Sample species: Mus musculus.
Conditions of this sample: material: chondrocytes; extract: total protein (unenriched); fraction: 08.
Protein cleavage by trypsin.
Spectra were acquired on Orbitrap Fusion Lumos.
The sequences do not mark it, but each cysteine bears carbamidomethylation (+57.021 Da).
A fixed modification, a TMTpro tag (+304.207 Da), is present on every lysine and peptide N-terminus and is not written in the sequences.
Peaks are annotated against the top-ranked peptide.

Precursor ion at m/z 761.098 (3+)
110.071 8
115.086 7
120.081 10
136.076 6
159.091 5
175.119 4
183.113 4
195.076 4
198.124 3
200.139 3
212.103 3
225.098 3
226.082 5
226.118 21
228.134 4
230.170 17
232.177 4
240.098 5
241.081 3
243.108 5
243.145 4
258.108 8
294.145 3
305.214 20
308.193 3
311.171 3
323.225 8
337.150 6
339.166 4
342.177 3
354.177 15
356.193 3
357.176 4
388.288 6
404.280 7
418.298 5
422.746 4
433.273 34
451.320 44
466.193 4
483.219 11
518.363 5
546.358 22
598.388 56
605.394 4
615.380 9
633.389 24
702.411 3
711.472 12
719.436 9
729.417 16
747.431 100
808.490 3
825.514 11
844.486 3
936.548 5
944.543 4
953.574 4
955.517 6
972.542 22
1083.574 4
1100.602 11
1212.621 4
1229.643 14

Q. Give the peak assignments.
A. 451.320 is y1 +K; 598.388 is y2 +F; 711.472 is y3 +I; 825.514 is y4 +N; 953.574 is y5 +Q; 433.273 is b1 +Q; 546.358 is b2 +L; 633.389 is b3 +S; 747.431 is b4 +N; 844.486 is b5 +P; 972.542 is b6 +Q; 1100.602 is b7 +Q; 1229.643 is b8 +E; 808.490 is y4-NH3; 936.548 is y5-NH3; 615.380 is b3-H2O; 729.417 is b4-H2O; 955.517 is b6-NH3; 1083.574 is b7-NH3; 1212.621 is b8-NH3; 518.363 is a2; 605.394 is a3; 719.436 is a4; 944.543 is a6; 198.124 is internal PQ-CO; 200.139 is internal VQ-CO; 212.103 is internal NP; 226.118 is internal PQ; 228.134 is internal VQ; 240.098 is internal QE-H2O; 243.108 is internal QN; 258.108 is internal QE; 339.166 is internal QEV-H2O; 342.177 is internal VQN; 354.177 is internal PQQ; 356.193 is internal QNI; 357.176 is internal QEV; 483.219 is internal PQQE; 120.081 is imm. F; 305.214 is whole tag

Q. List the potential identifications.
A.
1. QLSNPQQEVQNIFK, 99%

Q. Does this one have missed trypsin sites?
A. It has none.

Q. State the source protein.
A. AP-2 complex subunit alpha-2 (Ap2a2, P17427), residues 842 to 855.